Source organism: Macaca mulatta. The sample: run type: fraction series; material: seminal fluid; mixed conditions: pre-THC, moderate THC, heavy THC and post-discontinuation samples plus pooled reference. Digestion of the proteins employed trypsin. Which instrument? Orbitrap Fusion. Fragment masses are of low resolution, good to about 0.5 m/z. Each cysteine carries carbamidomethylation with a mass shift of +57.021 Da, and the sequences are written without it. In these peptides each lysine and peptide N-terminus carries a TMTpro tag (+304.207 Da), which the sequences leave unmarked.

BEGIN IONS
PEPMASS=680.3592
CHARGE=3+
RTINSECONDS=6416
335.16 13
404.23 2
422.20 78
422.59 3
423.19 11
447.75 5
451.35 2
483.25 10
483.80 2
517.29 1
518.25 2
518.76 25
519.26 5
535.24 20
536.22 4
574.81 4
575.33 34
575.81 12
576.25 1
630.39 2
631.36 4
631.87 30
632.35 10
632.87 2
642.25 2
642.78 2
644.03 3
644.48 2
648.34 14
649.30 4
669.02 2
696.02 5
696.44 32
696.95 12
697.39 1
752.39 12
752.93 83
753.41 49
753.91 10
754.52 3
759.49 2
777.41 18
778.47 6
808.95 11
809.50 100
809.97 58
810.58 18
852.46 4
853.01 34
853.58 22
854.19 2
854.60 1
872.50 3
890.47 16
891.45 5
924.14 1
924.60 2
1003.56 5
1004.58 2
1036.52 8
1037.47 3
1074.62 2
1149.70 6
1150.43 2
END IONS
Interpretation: GMGTNEAAIIEILSCR
Probability correct: 99%
Could also be: none
PTMs: only the fixed ones; Chemical formula: C79[13C]7H148N22[15N]2O28S2; Calculated mass: 2038.0512 Da; Precursor error: +2.2 ppm
Labelled peaks: 335.16: y(2) | 404.23: y(3)-H2O | 422.20: y(3) | 483.25: b(7)^2 | 518.25: y(4)-NH3 | 518.76: b(8)^2 | 535.24: y(4) | 536.22: y(4) isotope | 575.33: b(9)^2 | 630.39: y(5)-H2O | 631.36: y(5)-NH3 | 631.87: b(10)^2 | 648.34: y(5) | 649.30: y(5) isotope | 696.44: b(11)^2 | 752.93: b(12)^2 | 777.41: y(6) | 778.47: y(6) isotope | 809.50: b(13)^2 | 853.01: b(14)^2 | 872.50: y(7)-H2O | 890.47: y(7) | 891.45: y(7) isotope | 1003.56: y(8) | 1004.58: y(8) isotope | 1036.52: b(8) | 1037.47: b(8) isotope | 1074.62: y(9) | 1149.70: b(9)